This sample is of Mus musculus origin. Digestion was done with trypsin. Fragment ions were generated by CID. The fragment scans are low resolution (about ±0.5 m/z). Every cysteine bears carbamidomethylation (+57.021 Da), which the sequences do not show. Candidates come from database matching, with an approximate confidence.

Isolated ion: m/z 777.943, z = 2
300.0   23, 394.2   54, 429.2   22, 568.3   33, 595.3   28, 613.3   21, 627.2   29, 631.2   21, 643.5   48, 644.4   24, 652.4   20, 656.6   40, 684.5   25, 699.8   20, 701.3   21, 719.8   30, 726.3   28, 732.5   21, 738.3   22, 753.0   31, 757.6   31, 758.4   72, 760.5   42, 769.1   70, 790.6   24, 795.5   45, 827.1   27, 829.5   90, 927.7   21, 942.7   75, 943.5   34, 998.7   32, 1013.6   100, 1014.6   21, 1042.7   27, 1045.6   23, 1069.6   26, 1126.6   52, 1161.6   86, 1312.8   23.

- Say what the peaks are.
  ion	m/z
y4	394.2
y6 +K[Label:13C(6)]D	643.5
y7 +D	758.4
y8 +A	829.5
y9 +L	942.7
y10 +A	1013.6
y11 +L	1126.6
y13 +GE	1312.8
b4	429.2
b6 +LA	613.3
b7 +L	726.3
b11	1161.6
b6-H2O	595.3
precursor-H2O 2+	769.1
y6 isotope	644.4
y10 isotope	1014.6

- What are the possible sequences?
  LEGELALADK[Label:13C(6)]DVAAK[Label:13C(6)] 99%

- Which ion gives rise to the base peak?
  m/z 1013.6, ion y10, the last 10 residues (ALADKDVAAK), charge 1+.

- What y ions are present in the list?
  y4, y6, y7, y8, y9, y10, y11 and y13.

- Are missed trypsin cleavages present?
  None present.

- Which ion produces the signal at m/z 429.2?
  What appears at m/z 429.2 is b4, namely the first 4 residues (LEGE), charge 1+.